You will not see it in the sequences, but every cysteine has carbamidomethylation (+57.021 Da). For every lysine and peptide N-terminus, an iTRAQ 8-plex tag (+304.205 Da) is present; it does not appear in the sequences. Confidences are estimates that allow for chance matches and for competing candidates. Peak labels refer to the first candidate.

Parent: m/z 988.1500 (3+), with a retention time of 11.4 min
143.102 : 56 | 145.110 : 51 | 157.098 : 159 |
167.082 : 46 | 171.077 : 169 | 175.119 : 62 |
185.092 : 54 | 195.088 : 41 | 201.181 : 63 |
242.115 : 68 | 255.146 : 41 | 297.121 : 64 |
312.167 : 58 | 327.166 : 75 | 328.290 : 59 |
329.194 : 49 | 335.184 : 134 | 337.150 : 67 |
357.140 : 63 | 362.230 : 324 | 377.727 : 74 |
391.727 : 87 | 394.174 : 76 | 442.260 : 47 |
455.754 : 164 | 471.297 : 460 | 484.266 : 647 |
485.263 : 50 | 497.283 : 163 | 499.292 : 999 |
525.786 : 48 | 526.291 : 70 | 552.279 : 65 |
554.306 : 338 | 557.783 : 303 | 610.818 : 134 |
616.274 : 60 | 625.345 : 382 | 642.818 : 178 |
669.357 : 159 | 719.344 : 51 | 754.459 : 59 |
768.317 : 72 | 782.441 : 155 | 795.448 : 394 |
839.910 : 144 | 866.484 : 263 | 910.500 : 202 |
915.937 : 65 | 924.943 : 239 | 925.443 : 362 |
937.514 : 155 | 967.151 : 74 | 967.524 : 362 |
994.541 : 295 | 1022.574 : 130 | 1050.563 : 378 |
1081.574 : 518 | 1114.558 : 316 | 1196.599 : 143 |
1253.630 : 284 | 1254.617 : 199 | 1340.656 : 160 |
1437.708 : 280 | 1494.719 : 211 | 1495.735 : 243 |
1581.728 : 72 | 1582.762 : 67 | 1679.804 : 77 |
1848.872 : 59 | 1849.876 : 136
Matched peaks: 157.098 -> int(PS-CO); 167.082 -> int(PS-H2O); 171.077 -> int(P[+15.9949]G); 175.119 -> y1; 185.092 -> int(PS); 242.115 -> int(GPS); 255.146 -> y2-NH3; 312.167 -> y3-NH3; 329.194 -> y3; 335.184 -> b4++; 357.140 -> int(PSGD); 362.230 -> b1; 391.727 -> b5++; 455.754 -> b6++; 471.297 -> a2; 484.266 -> b7++; 497.283 -> y5; 499.292 -> b2; 554.306 -> y6; 557.783 -> b8++; 616.274 -> int(P[+15.9949]GLQGM[+15.9949]); 625.345 -> y7; 642.818 -> b10++; 669.357 -> b4; 782.441 -> b5; 795.448 -> y9; 839.910 -> y20++; 866.484 -> y10; 910.500 -> b6; 915.937 -> y22-H2O++; 924.943 -> y22++; 925.443 -> y22++ M+1; 937.514 -> y11; 967.524 -> b7; 994.541 -> y12; 1050.563 -> b8-CH4SO; 1081.574 -> y13; 1114.558 -> b8; 1196.599 -> y14; 1253.630 -> y15; 1340.656 -> y16; 1437.708 -> y17; 1494.719 -> y18; 1495.735 -> y18 M+1; 1848.872 -> y22
Top candidate: GHP[+15.9949]GLQGM[+15.9949]P[+15.9949]GPSGPSGDSGAAGIAGPAGPR (likely, 75%); or none of these (long shot, 25%)
Observed mass: 2961.428 Da

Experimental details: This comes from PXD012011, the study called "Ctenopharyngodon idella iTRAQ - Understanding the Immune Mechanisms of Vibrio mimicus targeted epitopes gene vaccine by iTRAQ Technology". Species sampled: Ctenopharyngodon idella. The proteins had been digested by trypsin. These spectra were measured on Q Exactive.